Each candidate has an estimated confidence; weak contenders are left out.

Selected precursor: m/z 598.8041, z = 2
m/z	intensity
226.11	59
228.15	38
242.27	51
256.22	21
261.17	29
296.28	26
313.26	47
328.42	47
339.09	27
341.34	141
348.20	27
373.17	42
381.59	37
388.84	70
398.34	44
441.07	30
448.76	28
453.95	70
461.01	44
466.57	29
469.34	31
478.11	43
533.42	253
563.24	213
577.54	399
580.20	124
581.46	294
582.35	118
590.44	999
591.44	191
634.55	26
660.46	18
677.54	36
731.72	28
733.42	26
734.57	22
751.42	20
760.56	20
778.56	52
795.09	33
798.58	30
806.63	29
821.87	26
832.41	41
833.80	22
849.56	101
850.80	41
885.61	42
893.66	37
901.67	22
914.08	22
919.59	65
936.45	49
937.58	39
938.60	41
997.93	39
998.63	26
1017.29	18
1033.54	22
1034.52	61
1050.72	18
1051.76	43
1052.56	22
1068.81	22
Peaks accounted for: 261.17: y2 +NK, 348.20: y3 +S, 313.26: b2 +[+43.0058]-RL, 563.24: b4 +SY, 677.54: b5 +N, 778.56: b6 +T, 849.56: b7 +A, 936.45: b8 +S, 296.28: b2-NH3, 660.46: b5-NH3, 760.56: b6-H2O, 832.41: b7-NH3, 919.59: b8-NH3, 1033.54: b9-NH3
Putative IDs:
- [+43.0058]-RLSYNTASNK (85%)
Chemical formula: C49H81N17O18 | Monoisotopic mass: 1195.5945 Da | Error: -0.8 ppm | Explained intensity: 16% | Bonds covered: 6 of 9 | Residues whose order the peaks leave open: R1-L2, S3-Y4, N9-K10

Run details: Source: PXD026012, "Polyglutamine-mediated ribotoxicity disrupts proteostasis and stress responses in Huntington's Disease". Organisms in this study: Homo sapiens and Mus musculus. Recorded for this sample: method: CID, ion trap MS/MS peak list (MaxQuant). Cleavage enzyme: trypsin. Expect fragment mass errors of up to 0.5 m/z.